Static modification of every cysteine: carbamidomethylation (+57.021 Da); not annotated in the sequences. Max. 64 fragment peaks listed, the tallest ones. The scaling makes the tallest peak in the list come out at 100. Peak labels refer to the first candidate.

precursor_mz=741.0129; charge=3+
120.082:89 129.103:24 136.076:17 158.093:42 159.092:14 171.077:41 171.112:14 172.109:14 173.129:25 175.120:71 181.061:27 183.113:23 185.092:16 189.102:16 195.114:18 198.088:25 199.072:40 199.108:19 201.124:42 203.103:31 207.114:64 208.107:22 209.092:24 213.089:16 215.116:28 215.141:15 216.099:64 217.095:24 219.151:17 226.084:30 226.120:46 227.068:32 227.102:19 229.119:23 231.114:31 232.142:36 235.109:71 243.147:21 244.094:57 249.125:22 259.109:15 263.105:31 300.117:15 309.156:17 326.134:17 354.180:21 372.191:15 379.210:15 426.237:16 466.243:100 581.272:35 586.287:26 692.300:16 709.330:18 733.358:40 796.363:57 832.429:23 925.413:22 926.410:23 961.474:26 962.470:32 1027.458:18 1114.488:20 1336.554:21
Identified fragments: 175.120 is y1+, 232.142 is y2+, 379.210 is y3+, 466.243 is y4+, 581.272 is y5+, 709.330 is y6+, 796.363 is y7+, 925.413 is y8+, 243.147 is b2+, 372.191 is b3+, 586.287 is b5+, 733.358 is b6+, 832.429 is b7+, 961.474 is b8+, 158.093 is y1-NH3+, 215.116 is y2-NH3+, 692.300 is y6-NH3+, 226.120 is b2-NH3+, 354.180 is b3-H2O+, 120.082 is Imm-F, 926.410 is y8+ M+1
Potential peptides: {"KNEVDFVEFSTESQDSFGR": "99%"}
PTMs: none; Monoisotopic mass: 2219.9971 Da; Precursor mass error: +8.9 ppm; Cleavages seen: 14 of 18; Source protein: Metalloendopeptidase (MGAL_10B044737, A0A8B6DBF4); Stretches of unproven order: K1-N2, V4-D5, F9-T11

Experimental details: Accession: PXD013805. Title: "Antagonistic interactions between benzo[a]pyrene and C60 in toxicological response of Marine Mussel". The sample analysed here came from Mytilus galloprovincialis. Marine mussels were exposed for 3 days to benzo[a]pyrene, fullerene (nC60) or mixtures of benzo[a]pyrene with 1 mg/L nC60, against a DMSO vehicle control, to study the interaction of the two contaminants. Label-free shotgun proteomics of digestive gland tissue (3 pooled mussels per replicate) was used alongside DNA damage biomarkers and chemical uptake measurements. Recorded for this sample: material: digestive gland. The proteins had been digested by trypsin. The peptides were measured on LTQ Orbitrap Velos.